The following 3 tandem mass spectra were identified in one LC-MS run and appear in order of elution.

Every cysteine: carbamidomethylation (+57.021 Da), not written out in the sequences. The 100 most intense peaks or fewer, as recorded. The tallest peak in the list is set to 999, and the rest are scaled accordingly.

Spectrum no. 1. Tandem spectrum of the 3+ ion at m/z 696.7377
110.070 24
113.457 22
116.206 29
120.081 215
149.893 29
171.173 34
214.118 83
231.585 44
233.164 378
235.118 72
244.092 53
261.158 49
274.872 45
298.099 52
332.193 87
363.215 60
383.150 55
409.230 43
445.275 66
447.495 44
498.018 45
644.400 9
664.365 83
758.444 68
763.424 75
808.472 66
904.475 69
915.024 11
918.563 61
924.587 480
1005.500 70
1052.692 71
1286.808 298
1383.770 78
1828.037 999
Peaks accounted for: 332.193 = y4, 445.275 = y5, 924.587 = y10, 1052.692 = y11, 1286.808 = y13, 758.444 = y15++, 1828.037 = y19, 261.158 = b2, 233.164 = a2, 214.118 = int. VN, 235.118 = int. PH, 363.215 = int. PHK, 110.070 = immonium H, 120.081 = immonium F
Proposed peptides: {"FIGGVVNDPHKPVVAILGGAK": "90%"}
Elemental formula: C97H158N26O25 | Bonds covered: 7 of 20 | Measured neutral mass: 2087.191 Da

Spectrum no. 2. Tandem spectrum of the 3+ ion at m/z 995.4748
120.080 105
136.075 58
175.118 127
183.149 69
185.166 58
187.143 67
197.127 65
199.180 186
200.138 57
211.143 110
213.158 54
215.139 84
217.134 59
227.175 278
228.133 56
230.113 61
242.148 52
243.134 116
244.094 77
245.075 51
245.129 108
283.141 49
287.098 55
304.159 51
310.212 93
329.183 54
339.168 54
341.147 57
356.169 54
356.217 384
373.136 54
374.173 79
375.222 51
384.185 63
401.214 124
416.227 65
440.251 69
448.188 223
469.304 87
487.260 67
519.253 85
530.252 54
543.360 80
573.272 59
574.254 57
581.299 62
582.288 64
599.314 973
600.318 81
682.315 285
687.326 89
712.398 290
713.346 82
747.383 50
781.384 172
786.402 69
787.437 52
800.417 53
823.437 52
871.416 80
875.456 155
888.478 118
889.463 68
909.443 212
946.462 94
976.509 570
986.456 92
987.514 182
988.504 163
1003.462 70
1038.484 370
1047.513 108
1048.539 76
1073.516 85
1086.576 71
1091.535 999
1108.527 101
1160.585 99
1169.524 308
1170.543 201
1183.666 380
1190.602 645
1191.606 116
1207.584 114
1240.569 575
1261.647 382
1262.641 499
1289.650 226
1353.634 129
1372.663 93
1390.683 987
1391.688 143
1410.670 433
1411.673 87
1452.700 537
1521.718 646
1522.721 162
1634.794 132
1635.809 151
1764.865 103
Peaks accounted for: 175.118 = y1, 304.159 = y2, 519.253 = y4, 682.315 = y5, 781.384 = y6, 909.443 = y7, 1038.484 = y8, 1169.524 = y9, 1240.569 = y10, 1353.634 = y11, 1410.670 = y12, 215.139 = b2, 329.183 = b3, 197.127 = b2-H2O, 187.143 = a2, 120.080 = immonium F, 136.075 = immonium Y, 1411.673 = y12 M+1
Proposed peptides: {"TLNNENGQSFIENLGLAMEQVYTNER": "99%"}
Elemental formula: C126H198N36O46S | Bonds covered: 13 of 25 | Measured neutral mass: 2983.403 Da

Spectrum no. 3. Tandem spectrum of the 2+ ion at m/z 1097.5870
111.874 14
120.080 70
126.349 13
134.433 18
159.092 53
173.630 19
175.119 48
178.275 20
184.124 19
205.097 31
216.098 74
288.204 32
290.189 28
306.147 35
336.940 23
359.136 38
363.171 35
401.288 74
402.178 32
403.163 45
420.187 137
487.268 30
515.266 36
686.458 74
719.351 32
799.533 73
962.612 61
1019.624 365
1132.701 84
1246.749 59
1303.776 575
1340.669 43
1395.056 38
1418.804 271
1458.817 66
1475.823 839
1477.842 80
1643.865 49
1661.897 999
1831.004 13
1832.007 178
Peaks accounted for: 175.119 = y1, 288.204 = y2, 401.288 = y3, 686.458 = y6, 799.533 = y7, 962.612 = y8, 1019.624 = y9, 1132.701 = y10, 1246.749 = y11, 1303.776 = y12, 1418.804 = y13, 1475.823 = y14, 1661.897 = y15, 1832.007 = y17, 216.098 = b2, 363.171 = b3, 420.187 = b4, 719.351 = b6, 1458.817 = y14-NH3, 402.178 = b4-H2O, 403.163 = b4-NH3, 515.266 = b5-H2O, 205.097 = int. FG, 306.147 = int. TFG, 359.136 = int. WGD, 120.080 = immonium F, 159.092 = immonium W
Proposed peptides: {"NTFGIWGDGNLGYITAILLR": "99%"}
Elemental formula: C102H156N26O28 | Bonds covered: 16 of 19 | Measured neutral mass: 2193.159 Da

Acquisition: Sampled organism(s): Staphylococcus aureus. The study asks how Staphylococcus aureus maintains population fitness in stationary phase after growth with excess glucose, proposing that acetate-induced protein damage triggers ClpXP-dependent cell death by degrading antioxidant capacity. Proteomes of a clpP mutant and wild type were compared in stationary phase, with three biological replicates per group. 100 µg protein reduced (DTT), alkylated (iodoacetamide), trypsin digested, C18 cleaned; 500 ng on 50 cm PepMap C18 nanoLC, 155 min gradient; Orbitrap Fusion Lumos DDA, HCD, MS1 120k, MS2 30k. The peptides result from digestion with trypsin. Note that the instrument was Orbitrap Fusion Lumos.